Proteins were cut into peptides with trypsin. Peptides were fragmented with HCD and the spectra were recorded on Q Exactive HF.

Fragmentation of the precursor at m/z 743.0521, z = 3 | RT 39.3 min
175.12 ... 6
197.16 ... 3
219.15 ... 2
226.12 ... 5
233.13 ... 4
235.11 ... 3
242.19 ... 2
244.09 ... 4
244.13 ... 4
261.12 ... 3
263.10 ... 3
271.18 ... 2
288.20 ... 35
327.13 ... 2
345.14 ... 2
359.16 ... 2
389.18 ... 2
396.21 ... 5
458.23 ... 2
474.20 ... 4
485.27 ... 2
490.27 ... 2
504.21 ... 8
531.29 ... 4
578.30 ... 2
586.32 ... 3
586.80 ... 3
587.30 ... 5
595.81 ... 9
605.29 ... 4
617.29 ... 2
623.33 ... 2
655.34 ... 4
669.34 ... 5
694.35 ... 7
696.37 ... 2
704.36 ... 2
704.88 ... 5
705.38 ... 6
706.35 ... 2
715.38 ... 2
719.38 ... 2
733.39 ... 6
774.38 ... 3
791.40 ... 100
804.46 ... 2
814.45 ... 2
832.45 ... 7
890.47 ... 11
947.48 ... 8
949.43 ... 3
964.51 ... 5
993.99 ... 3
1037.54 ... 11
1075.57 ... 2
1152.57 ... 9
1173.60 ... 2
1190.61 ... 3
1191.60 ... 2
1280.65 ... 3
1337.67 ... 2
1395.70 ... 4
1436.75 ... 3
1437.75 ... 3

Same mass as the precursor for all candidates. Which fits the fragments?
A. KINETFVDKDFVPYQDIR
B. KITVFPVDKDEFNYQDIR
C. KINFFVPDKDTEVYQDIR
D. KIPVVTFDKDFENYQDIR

Result: A, KINETFVDKDFVPYQDIR.

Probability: 99%
Assigned peaks: y6 (791.40) | y2 (288.20) | y7 (890.47) | y8 (1037.54) | b10²⁺ (595.81) | y9 (1152.57) | PYQD internal (504.21) | b8 (947.48) | y5 (694.35) | b7 (832.45) | y1 (175.12) | b6 (733.39) | b10-NH3²⁺ (587.30) | b11²⁺ (669.34) | y6²⁺ (396.21) | y4 (531.29) | PY-CO internal (233.13) | DK internal (244.13) | NE internal (244.09) | y11 (1395.70) | y6-NH3 (774.38) | b12+i (1437.75) | DF-CO internal (235.11) | b5 (586.32) | DF internal (263.10) | PY internal (261.12) | b10-H2O²⁺ (586.80) | b12 (1436.75) | b10 (1190.61) | y10 (1280.65) | b4 (485.27) | a7 (804.46) | INET internal (458.23) | FVDK internal (490.27) | PYQ internal (389.18) | NET-H2O internal (327.13) | NET internal (345.14) | DKD internal (359.16) | b9 (1075.57) | b6-H2O (715.38) | b11 (1337.67) | b7-H2O (814.45) | y2-NH3 (271.18) | b2 (242.19)